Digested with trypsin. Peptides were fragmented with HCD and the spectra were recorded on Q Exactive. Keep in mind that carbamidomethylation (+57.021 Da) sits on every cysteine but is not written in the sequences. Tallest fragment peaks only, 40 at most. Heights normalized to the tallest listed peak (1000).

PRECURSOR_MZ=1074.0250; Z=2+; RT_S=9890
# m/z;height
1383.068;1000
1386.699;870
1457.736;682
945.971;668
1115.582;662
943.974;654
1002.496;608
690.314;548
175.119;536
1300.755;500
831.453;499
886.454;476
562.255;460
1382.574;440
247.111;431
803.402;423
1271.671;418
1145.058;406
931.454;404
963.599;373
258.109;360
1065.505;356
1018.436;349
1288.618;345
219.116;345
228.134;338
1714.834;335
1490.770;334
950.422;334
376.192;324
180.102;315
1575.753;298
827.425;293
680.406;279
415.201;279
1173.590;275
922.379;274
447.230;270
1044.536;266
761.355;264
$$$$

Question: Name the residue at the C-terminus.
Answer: Arginine (R).

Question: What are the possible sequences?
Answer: M(+15.99)VSVEQAN(+0.98)GVLAQIQDAGSGR - high, 99%

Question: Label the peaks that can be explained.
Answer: y14 at 1386.70, b14 at 1457.74, y11 at 1115.58, y10 at 1002.50, b6 at 690.31, y1 at 175.12, b5 at 562.26, b2 at 247.11, y8 at 803.40, y13 at 1271.67, y9 at 931.45, internal EQ at 258.11, p-NH3^2 at 1065.51, a2 at 219.12, y17 at 1714.83, y4 at 376.19, b4-H2O at 415.20, y5 at 447.23, b7 at 761.36

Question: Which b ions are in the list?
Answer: b2, b5, b6, b7 and b14.

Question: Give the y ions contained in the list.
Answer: y1, y4, y5, y8, y9, y10, y11, y13, y14 and y17.

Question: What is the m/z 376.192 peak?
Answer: The signal at m/z 376.192 is annotated y4: the last 4 residues (GSGR), charge 1+.